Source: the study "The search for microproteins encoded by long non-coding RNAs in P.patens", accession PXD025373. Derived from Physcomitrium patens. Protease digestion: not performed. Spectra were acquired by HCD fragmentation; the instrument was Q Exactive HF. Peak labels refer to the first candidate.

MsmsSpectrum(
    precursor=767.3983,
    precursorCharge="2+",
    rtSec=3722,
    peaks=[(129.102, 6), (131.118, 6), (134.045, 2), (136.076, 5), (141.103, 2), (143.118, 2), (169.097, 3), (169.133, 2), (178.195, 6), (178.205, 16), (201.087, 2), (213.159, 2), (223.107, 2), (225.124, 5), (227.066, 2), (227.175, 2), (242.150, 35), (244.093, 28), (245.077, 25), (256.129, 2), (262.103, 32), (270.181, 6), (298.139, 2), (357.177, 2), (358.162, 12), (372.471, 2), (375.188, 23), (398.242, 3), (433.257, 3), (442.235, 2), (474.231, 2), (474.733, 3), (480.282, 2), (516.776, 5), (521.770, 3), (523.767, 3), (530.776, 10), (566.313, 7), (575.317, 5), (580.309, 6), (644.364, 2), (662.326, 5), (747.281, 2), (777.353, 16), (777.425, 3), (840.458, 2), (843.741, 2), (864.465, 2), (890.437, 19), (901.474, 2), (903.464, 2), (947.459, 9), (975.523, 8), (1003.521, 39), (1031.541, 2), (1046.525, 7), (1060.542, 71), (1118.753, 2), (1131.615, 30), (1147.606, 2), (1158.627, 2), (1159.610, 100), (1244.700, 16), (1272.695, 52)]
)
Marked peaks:
134.045: y1
136.076: Y immonium
213.159: VL internal
227.175: LL internal
242.150: LQ internal
244.093: y2-H2O
245.077: y2-NH3
262.103: y2
270.181: LGV internal
357.177: y3-H2O
358.162: y3-NH3
375.188: y3
398.242: GVLQ internal
433.257: b3
521.770: b9-H2O++
530.776: b9++
580.309: b10++
644.364: y6
662.326: b5
777.353: b6
890.437: b7
975.523: a8
1003.521: b8
1060.542: b9
1131.615: a10
1159.610: b10
1244.700: a11
1272.695: b11
Top hit: LYRNDDLLGVLQD
Estimated probability: 99%
Runners-up: none
Mods: none; Precursor error: -0.9 ppm; Explained intensity: 82%; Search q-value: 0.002; Protein match: Protein groES (LOC112290075, A9T2E1); Protein positions: 94-106; Stretches of unproven order: L1-R3, N4-D5